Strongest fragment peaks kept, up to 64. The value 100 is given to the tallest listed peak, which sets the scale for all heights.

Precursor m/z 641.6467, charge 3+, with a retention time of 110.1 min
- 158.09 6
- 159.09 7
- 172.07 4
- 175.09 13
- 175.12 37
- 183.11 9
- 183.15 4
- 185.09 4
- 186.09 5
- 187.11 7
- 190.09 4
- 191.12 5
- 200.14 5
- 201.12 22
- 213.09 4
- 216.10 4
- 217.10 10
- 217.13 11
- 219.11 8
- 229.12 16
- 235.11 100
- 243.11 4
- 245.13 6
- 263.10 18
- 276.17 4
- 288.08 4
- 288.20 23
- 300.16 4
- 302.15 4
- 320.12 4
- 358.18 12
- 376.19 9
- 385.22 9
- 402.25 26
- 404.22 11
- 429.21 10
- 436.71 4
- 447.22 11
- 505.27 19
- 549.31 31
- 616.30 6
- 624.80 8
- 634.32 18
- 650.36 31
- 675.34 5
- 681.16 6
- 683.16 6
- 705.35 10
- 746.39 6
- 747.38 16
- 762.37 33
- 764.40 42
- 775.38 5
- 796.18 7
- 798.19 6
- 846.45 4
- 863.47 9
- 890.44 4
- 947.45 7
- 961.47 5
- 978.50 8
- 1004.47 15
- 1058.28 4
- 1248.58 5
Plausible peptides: {"EVFALDPFGGQGAETGATR": "high"}
Mods: none
Theoretical neutral mass: 1921.9170 Da
Share of listed intensity explained: 37%
Neutral mass: 1921.918 Da
Identified fragments: y1-NH3 (158.09); y1 (175.12); a2 (201.12); b2 (229.12); internal GGQ (243.11); y2 (276.17); internal ALD (300.16); internal PFG (302.15); b3-H2O (358.18); b3 (376.19); y4 (404.22); b4-H2O (429.21); y9-H2O 2+ (436.71); b4 (447.22); y5 (505.27); y6-H2O (616.30); y13 2+ (624.80); y6 (634.32); b6 (675.34); y7 (705.35); y8 (762.37); y10 (947.45); y11 (1004.47); y13 (1248.58)

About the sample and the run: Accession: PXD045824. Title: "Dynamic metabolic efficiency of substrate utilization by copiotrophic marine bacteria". The study covers Alteromonas macleodii and Ruegeria pomeroyi DSS-3. Sample conditions: strain: DSS-3; material: cells; medium: acetate. The digesting enzyme was trypsin. Acquired on Orbitrap Fusion.